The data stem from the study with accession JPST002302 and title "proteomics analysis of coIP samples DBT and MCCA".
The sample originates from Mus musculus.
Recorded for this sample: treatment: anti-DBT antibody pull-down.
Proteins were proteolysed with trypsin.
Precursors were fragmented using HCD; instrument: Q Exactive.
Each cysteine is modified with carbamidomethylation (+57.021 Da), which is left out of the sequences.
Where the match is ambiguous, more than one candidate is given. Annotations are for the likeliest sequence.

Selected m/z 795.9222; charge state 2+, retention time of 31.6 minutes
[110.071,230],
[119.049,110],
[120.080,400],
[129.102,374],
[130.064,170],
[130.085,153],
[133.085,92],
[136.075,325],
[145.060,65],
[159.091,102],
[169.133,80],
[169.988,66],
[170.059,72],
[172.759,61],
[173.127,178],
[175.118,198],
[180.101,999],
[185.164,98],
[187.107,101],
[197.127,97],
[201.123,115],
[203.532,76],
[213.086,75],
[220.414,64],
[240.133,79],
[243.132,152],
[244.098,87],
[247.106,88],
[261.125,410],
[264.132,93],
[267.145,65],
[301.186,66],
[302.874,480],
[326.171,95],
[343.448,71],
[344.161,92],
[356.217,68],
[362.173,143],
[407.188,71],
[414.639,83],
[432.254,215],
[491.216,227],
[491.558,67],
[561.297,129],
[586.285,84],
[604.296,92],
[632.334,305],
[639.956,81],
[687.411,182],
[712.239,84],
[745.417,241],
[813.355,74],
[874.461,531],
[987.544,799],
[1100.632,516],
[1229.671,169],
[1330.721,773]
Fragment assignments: 987.544 = y9; 1330.721 = y12; 874.461 = y8; 1100.632 = y10; 261.125 = b2; 632.334 = y6; 745.417 = y7; 491.216 = b4; 432.254 = y4; 175.118 = y1; 1229.671 = y11; 243.132 = int EI; 362.173 = b3; 561.297 = y5; 197.127 = b2-64; 604.296 = b5; 344.161 = b3-18; 586.285 = b5-18; 356.217 = int EII; 145.060 = int SG
Top hit: LM(ox)TEIIELAESGIR [99%]
Mods: oxidation on M2
Elemental formula: C68H119N17O24S
Calculated monoisotopic mass: 1589.8335 Da
Matched intensity: 48%
Taxon: Mus musculus
Observed mass: 1589.830 Da